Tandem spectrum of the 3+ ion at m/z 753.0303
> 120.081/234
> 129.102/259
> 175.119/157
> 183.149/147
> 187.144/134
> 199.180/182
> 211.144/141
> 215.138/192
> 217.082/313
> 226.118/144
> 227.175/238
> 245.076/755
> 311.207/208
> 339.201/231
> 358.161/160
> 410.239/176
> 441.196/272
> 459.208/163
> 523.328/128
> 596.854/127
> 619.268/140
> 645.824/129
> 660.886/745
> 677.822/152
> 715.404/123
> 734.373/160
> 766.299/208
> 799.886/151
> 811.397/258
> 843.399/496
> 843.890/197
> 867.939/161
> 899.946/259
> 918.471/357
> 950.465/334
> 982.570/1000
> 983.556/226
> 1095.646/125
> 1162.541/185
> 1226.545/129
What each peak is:
175.119 y1 +R
619.268 y5
766.299 y6 +M(+15.99)
1226.545 y10
677.822 y11^2 +K
799.886 y13^2 +ML
843.399 y14^2 +S
899.946 y15^2 +L
950.465 y16^2 +T
245.076 b2 +DE
358.161 b3 +I
459.208 b4 +T
1162.541 y10-CH4SO
645.824 y11-CH4SO^2
867.939 y15-CH4SO^2
918.471 y16-CH4SO^2
441.196 b4-H2O
811.397 b14-NH3^2
217.082 a2
187.144 int. IT-CO
199.180 int. LL-CO
215.138 int. IT
227.175 int. LL
843.890 y14^2 M+1
Putative peptide: DEITLSMLKSM(+15.99)LLM(+15.99)EAEDR (prob. 98%)
Mods: oxidation on M11 and oxidation on M14; Calculated monoisotopic mass: 2256.0688 Da; Precursor mass error: +0.1 ppm; Explained intensity: 58%; Cleavages seen: 10 of 18; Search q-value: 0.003; Order not shown by the fragments: D1-E2, M7-L8, S10-L13, E15-D18

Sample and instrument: Recorded for this sample: run type: standard; material: synthetic tryptic peptide pool. Acquisition: HCD on Orbitrap Fusion ETD. Sample: chemically synthesised peptides.